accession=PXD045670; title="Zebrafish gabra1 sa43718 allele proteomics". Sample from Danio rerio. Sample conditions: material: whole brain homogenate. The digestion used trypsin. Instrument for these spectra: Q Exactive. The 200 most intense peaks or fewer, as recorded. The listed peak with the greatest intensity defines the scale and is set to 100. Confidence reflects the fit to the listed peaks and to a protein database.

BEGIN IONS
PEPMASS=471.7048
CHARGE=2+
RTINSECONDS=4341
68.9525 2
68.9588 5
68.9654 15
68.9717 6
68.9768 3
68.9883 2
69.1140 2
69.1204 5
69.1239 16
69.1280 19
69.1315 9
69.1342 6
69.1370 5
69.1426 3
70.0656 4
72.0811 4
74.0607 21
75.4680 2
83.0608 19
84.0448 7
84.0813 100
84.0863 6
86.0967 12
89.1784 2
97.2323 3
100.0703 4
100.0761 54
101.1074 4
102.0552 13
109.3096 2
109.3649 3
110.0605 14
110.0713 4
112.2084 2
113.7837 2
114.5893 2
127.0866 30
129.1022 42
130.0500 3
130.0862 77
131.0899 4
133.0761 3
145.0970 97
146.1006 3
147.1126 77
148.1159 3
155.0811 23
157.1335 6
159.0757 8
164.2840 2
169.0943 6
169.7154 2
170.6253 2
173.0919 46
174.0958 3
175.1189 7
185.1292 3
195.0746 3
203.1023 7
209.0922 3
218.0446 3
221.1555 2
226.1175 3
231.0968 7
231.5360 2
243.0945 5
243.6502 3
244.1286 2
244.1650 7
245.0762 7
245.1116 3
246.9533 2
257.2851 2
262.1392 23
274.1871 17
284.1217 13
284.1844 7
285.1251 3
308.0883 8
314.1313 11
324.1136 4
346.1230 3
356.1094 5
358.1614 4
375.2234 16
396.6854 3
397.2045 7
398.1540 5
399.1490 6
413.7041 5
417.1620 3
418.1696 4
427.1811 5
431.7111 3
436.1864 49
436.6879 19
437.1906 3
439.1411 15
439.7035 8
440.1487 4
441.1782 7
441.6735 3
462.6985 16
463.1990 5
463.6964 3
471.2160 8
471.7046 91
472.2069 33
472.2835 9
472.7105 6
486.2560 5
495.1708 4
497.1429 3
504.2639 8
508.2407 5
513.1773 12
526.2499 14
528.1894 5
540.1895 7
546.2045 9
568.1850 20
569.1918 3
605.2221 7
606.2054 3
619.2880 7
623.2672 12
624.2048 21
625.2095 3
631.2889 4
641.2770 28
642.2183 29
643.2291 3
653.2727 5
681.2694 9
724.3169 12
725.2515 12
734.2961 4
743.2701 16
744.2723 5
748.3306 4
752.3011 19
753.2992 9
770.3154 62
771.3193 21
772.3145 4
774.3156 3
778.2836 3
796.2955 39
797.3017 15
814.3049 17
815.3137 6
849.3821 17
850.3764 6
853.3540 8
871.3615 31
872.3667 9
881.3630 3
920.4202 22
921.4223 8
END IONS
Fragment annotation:
* 70.0656 = imm(P)
* 84.0448 = a1
* 84.0813 = imm(K-NH3)
* 86.0967 = imm(L/I)
* 101.1074 = imm(K)
* 102.0552 = imm(E)
* 129.1022 = y1-H2O
* 130.0862 = y1-NH3
* 131.0899 = y1-NH3 13C
* 147.1126 = y1
* 148.1159 = y1 13C
* 324.1136 = b3
* 375.2234 = y3
* 439.1411 = b4
* 440.1487 = b4 13C
* 462.6985 = precursor-H2O++
* 463.1990 = precursor-H2O++ 13C
* 463.6964 = precursor-H2O++ 13C2
* 471.7046 = precursor++
* 472.2069 = precursor++ 13C
* 472.7105 = precursor++ 13C2
* 486.2560 = y4-H2O
* 504.2639 = y4
* 540.1895 = a5
* 568.1850 = b5
* 569.1918 = b5 13C
* 619.2880 = y5
* 778.2836 = b7-H2O
* 796.2955 = b7
* 797.3017 = b7 13C
Peptide matches: {"[-17.0265]-QDPDEDIK": 0.75, "[-17.0265]-QDPDEIDK": 0.15}
The order of two neighbouring residues is in doubt.
Neutral mass: 941.395 Da